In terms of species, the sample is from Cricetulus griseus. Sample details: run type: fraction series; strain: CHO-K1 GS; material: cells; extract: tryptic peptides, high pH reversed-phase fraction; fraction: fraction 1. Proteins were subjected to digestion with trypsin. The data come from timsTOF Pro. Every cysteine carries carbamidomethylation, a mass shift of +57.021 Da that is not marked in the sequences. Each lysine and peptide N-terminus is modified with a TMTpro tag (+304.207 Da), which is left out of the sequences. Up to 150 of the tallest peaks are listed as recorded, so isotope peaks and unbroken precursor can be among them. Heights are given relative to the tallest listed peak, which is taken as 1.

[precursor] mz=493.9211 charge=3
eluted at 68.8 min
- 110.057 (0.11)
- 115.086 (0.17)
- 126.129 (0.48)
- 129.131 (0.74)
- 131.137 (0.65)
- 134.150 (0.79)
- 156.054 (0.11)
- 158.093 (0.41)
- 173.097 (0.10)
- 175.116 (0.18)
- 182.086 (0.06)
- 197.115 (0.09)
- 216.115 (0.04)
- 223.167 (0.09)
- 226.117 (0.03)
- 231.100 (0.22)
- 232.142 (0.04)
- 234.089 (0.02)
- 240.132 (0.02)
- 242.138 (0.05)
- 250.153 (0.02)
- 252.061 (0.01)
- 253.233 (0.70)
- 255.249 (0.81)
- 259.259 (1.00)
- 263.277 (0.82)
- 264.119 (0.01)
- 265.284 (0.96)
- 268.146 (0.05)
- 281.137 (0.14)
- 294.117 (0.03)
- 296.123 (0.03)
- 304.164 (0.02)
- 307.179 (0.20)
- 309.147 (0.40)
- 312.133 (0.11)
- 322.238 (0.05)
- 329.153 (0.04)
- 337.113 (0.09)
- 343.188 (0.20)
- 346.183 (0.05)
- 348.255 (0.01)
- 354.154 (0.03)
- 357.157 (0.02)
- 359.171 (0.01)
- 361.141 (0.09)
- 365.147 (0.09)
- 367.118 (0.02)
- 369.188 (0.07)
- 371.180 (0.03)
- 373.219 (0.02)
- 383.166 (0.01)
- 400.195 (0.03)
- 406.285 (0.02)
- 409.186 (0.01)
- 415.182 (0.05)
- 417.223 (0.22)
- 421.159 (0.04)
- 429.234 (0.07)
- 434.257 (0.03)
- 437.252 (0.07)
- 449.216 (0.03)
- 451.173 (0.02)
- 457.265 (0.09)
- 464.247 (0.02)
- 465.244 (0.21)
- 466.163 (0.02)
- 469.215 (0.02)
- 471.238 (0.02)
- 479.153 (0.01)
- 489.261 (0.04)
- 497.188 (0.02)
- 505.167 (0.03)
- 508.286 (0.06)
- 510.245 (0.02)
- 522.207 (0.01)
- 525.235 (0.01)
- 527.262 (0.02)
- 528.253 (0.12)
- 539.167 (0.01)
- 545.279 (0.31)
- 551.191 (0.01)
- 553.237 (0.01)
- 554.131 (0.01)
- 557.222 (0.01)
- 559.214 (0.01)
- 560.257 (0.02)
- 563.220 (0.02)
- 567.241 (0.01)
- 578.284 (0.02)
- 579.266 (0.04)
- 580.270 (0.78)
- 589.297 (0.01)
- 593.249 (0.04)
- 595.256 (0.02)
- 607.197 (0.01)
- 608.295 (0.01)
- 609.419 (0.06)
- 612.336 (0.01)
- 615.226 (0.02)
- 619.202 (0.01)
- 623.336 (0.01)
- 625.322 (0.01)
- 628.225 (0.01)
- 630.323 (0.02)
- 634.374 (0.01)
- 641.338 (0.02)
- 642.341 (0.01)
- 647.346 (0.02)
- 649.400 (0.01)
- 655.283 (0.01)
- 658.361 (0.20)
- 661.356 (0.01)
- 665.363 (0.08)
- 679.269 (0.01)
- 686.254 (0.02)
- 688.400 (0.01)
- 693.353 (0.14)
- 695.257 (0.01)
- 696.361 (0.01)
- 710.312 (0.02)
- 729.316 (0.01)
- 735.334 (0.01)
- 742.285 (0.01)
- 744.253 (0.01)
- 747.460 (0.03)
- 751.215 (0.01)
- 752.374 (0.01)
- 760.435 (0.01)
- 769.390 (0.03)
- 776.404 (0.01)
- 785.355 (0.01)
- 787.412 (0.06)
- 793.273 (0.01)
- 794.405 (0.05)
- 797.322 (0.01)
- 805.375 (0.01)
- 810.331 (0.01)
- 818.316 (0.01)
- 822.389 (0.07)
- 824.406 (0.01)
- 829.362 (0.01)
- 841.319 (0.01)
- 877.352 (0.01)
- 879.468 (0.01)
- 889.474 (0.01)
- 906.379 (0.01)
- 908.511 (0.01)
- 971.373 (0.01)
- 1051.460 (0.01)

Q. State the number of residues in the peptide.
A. A total of 10 residues.

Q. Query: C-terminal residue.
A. R, arginine.

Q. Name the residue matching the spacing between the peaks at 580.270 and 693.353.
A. That is a gap of 113.083, so it matches leucine or isoleucine (L/I) (residue mass 113.084).

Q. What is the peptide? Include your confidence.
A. CDLEIQANGR
Conf.: almost certain
Close rivals: nothing close

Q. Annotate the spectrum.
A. reporter ion = 126.129, reporter ion = 129.131, reporter ion = 131.137, reporter ion = 134.150, y(1)-NH3 = 158.093, y(1) = 175.116, y(2) = 232.142, y(3)-NH3 = 329.153, y(3) = 346.183, y(4)-NH3 = 400.195, y(4) = 417.223, a(1) = 437.252, b(1) = 465.244, y(5)-NH3 = 528.253, y(5) = 545.279, b(2) = 580.270, y(6)-NH3 = 641.338, y(6)-NH3 isotope = 642.341, y(6) = 658.361, a(3) = 665.363, b(3) = 693.353, y(7)-H2O = 769.390, y(7) = 787.412, a(4) = 794.405, b(4) = 822.389

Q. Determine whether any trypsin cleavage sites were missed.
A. Zero.

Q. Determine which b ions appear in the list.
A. b1, b2, b3 and b4.

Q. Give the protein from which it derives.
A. Protein-glutamine gamma-glutamyltransferase 2 (Tgm2, G3GXZ0), residues 10 to 19.